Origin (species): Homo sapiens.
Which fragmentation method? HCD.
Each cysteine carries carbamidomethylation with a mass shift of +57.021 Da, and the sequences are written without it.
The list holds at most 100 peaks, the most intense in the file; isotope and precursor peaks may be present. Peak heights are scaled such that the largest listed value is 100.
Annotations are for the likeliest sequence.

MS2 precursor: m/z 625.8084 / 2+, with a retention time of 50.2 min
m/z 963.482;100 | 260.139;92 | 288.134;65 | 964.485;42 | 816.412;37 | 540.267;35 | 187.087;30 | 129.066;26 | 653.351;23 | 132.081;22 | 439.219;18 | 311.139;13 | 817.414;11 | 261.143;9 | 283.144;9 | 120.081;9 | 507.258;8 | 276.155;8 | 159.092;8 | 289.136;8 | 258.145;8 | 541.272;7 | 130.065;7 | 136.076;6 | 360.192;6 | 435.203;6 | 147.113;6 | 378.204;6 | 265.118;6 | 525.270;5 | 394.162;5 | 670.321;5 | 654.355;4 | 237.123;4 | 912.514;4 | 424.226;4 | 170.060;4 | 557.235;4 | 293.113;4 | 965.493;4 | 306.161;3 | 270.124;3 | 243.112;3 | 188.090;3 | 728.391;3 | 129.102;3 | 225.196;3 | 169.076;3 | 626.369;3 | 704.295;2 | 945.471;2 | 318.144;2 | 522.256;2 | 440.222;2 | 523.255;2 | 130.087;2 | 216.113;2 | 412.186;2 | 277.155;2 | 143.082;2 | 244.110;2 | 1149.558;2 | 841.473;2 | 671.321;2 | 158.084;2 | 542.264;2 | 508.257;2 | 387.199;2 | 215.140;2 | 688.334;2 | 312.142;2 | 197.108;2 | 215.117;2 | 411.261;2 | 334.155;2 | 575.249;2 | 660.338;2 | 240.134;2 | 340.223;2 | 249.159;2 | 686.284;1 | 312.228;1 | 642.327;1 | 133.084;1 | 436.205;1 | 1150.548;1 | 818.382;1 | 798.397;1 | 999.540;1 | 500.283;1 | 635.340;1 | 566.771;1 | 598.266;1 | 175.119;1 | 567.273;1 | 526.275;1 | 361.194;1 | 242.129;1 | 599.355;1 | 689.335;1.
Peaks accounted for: 120.081: imm(F) | 129.102: y1-H2O+ | 130.087: y1-NH3+ | 136.076: imm(Y) | 147.113: y1+ | 159.092: imm(W) | 215.140: internal-IT | 237.123: internal-TY-CO | 249.159: internal-YI-CO | 258.145: y2-H2O+ | 260.139: a2+ | 261.143: a2+ isotope | 265.118: internal-TY | 270.124: b2-H2O+ | 276.155: y2+ | 277.155: internal-YI | 283.144: internal-FY-CO | 288.134: b2+ | 289.136: b2+ isotope | 293.113: internal-YE | 306.161: internal-WF-CO | 311.139: internal-FY | 312.142: internal-FY isotope | 334.155: internal-WF | 360.192: internal-YIT-H2O | 361.194: internal-YIT-H2O isotope | 378.204: internal-YIT | 394.162: internal-TYE | 424.226: internal-FYI | 435.203: b3+ | 436.205: b3+ isotope | 439.219: y3+ | 440.222: y3+ isotope | 522.256: y4-H2O+ | 525.270: internal-FYIT | 526.275: internal-FYIT isotope | 540.267: y4+ | 541.272: y4+ isotope | 566.771: y8-NH3++ | 567.273: y8-NH3++ isotope | 598.266: b4+ | 635.340: y5-H2O+ | 653.351: y5+ | 654.355: y5+ isotope | 798.397: y6-H2O+ | 816.412: y6+ | 817.414: y6+ isotope | 945.471: y7-H2O+ | 963.482: y7+ | 964.485: y7+ isotope | 965.493: y7+ 2nd isotope | 1149.558: y8+
Rank 1: TWFYITYEK
Assignment confidence: very strong, 99%
Molecular formula: C63H83N11O16 | Precursor error: +0.3 ppm | Share of listed intensity explained: 77% | Residues the ladder does not order: none